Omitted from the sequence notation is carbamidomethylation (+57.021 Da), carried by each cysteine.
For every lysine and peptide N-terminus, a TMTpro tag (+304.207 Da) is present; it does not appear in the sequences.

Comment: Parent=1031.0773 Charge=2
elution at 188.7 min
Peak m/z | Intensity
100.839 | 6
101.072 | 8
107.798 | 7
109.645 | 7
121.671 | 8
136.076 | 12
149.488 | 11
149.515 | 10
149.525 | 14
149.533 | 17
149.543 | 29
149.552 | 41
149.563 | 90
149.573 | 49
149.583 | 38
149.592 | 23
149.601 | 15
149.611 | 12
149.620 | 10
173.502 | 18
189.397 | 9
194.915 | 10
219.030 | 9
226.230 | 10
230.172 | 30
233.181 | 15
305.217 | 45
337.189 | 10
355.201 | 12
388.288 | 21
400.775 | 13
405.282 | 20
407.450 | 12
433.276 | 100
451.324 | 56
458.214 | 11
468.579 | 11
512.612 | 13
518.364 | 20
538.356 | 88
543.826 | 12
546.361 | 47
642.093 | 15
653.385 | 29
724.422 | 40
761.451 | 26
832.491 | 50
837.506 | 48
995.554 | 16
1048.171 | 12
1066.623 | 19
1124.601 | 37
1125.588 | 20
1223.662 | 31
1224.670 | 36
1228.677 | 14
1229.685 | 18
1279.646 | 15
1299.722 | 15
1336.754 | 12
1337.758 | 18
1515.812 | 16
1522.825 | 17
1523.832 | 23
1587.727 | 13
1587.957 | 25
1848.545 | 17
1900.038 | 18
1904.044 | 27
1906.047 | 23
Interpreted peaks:
m/z 451.324: y1
m/z 538.356: y2
m/z 653.385: y3
m/z 724.422: y4
m/z 837.506: y5
m/z 1228.677: y8
m/z 1299.722: y9
m/z 433.276: b1
m/z 546.361: b2
m/z 761.451: b4
m/z 832.491: b5
m/z 995.554: b6
m/z 1124.601: b7
m/z 1223.662: b8
m/z 1336.754: b9
m/z 1522.825: b11
m/z 405.282: a1
m/z 518.364: a2
m/z 101.072: imm Q
m/z 136.076: imm Y
m/z 305.217: whole tag
m/z 1224.670: b8 M+1
m/z 1229.685: y8 M+1
m/z 1337.758: b9 M+1
m/z 1523.832: b11 M+1
Hits:
- QISQAYEVLADSK picked at isotope +1, 0.90
- QLSEYEGILDASK, 0.05
Modifications: only the fixed ones; Formula: C79[13C]14H152N18[15N]4O29

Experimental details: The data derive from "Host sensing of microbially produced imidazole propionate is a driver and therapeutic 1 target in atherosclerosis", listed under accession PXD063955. The sample derives from Mus musculus. The sample was digested using trypsin. Fragmentation: HCD; instrument: Orbitrap Fusion.